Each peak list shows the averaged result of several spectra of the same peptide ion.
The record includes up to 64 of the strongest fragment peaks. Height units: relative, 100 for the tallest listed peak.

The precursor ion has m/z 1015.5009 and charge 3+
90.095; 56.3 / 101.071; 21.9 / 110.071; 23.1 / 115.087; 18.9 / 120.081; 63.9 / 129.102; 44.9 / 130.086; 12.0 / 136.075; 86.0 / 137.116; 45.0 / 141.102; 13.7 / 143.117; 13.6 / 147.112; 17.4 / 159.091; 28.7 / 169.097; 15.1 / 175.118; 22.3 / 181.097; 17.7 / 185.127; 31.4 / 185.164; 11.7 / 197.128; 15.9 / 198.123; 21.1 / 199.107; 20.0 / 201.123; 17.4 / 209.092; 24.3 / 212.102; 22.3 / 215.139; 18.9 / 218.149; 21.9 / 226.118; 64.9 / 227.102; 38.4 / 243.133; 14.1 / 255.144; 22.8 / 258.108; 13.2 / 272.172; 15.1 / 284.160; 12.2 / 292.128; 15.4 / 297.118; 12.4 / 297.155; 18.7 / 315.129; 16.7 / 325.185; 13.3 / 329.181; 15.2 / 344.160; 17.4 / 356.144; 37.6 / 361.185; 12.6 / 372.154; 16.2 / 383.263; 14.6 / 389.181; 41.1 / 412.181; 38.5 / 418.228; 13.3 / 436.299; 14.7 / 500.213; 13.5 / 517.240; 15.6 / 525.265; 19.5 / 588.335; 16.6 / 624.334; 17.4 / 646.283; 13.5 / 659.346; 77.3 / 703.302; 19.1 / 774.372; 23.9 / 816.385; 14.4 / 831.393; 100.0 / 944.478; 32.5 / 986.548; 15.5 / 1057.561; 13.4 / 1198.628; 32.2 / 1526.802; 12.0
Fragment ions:
831.393,y9
659.346,y7
356.144,internal PEE
944.478,y10
159.091,Imm-W
774.372,b6
255.144,y2-NH3
175.118,y1
201.123,b2
272.172,y2
1057.561,y11
325.185,internal INP
284.160,b3-H2O
Suggested sequence: ISTWLE(co2)LM(ox)KADGINPEELLGDSSAAAPR
Conf.: very low, 30%
Other possibilities: ISTWLELM(ox)KADGINPEE(co2)LLGDSSAAAPR (very low, 30%); ISTWLELM(ox)KADGINPE(co2)ELLGDSSAAAPR (very low, 25%)

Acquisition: Organism of origin: Escherichia coli. Peptide fragmentation: HCD.